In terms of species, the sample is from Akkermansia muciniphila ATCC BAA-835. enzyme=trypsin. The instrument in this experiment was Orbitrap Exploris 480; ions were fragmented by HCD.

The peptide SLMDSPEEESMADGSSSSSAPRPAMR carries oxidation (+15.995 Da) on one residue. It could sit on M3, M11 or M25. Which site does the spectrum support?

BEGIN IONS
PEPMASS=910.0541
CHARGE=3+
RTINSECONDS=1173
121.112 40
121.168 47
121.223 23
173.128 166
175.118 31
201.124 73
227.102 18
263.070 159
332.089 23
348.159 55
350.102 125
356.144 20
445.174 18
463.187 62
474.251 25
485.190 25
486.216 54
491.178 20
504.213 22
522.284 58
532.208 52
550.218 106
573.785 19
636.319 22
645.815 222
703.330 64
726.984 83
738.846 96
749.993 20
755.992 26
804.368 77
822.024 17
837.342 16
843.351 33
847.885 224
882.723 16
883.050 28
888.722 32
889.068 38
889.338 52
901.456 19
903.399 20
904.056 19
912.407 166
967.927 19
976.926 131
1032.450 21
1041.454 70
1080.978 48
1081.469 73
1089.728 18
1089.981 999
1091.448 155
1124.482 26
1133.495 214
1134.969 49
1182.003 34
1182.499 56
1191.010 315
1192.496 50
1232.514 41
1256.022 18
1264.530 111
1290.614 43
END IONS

What is seen for y17(2+) at 847.885, y21(2+) at 1089.981 and y23(2+) at 1191.010 fits M3 and does not fit M11. It is M3, and not M25, that fits y17(2+) at 847.885, y21(2+) at 1089.981 and y23(2+) at 1191.010. The site of modification is M3; the peptide is SLM[Oxidation]DSPEEESMADGSSSSSAPRPAMR.

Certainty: 99%
Assignments: 1089.981 is y21(2+), 1191.010 is y23(2+), 847.885 is y17(2+), 645.815 is y13(2+), 1133.495 is y22(2+), 912.407 is y18(2+), 173.128 is a2, 263.070 is internal-M[Oxidation]D, 976.926 is y19(2+), 350.102 is internal-M[Oxidation]DS, 1264.530 is y24(2+), 550.218 is b5, 738.846 is y15(2+), 804.368 is y16(2+), 201.124 is b2, 1081.469 is y21-NH3(2+), 1041.454 is y20(2+), 703.330 is y14(2+), 463.187 is b4, 1182.499 is y23-NH3(2+), 348.159 is b3, 486.216 is b5-CH4SO, 532.208 is b5-H2O, 1080.978 is y21-H2O(2+), 1290.614 is y13, 1182.003 is y23-H2O(2+), 843.351 is y24(3+), 888.722 is prec-CH4SO(3+), 175.118 is y1, 1124.482 is y22-H2O(2+), 485.190 is internal-PEEE, 474.251 is y4, 332.089 is internal-M[Oxidation]DS-H2O, 1032.450 is y20-H2O(2+), 356.144 is internal-PEE, 903.399 is y18-H2O(2+), 904.056 is prec-H2O(3+), 573.785 is y11(2+), 967.927 is y19-H2O(2+), 445.174 is b4-H2O, 227.102 is internal-PE, 1256.022 is y24-NH3(2+)